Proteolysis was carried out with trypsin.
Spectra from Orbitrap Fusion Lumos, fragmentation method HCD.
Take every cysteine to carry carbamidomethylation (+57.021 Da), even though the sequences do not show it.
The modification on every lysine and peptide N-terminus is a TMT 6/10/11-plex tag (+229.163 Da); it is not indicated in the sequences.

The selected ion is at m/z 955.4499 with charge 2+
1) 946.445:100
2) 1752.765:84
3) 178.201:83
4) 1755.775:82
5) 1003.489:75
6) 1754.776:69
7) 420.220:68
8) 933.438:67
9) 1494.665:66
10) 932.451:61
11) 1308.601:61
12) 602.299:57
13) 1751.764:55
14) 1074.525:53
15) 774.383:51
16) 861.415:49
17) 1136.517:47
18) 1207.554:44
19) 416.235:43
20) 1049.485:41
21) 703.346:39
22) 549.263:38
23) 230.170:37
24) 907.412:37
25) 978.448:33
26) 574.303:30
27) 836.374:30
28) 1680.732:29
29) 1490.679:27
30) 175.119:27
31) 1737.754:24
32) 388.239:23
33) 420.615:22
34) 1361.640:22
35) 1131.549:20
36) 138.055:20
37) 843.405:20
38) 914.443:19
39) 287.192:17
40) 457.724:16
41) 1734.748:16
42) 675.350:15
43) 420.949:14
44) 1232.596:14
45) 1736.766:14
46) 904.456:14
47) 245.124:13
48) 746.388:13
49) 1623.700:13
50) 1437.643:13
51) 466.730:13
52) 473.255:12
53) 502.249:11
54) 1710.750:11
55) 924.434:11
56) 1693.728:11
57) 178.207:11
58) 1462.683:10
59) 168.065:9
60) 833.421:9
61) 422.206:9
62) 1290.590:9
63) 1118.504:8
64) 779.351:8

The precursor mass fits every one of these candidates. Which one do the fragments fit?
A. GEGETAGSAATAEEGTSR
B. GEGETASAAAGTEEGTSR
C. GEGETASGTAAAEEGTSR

It's B: GEGETASAAAGTEEGTSR. b and y ions matched in the spectrum: 18 for A, 28 for B and 20 for C.

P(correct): 0.99
Peak identities:
946.445,prec-H2O++
1003.489,b9
420.220,y4
1494.665,y16
932.451,b8
1308.601,y14
602.299,b4
1074.525,b10
774.383,b6
861.415,b7
1136.517,y12
1207.554,y13
416.235,b2
1049.485,y11
703.346,b5
549.263,y5
230.170,whole tag
907.412,y9
978.448,y10
574.303,a4
836.374,y8
1490.679,b14
175.119,y1
388.239,a2
1361.640,b13
1131.549,b11
843.405,b7-H2O
914.443,b8-H2O
287.192,b1
675.350,a5
1232.596,b12
904.456,a8
245.124,y2-NH3
746.388,a6
1623.700,y17
1437.643,y15
473.255,b3
1462.683,a14
833.421,a7
1290.590,y14-H2O
1118.504,y12-H2O
779.351,y7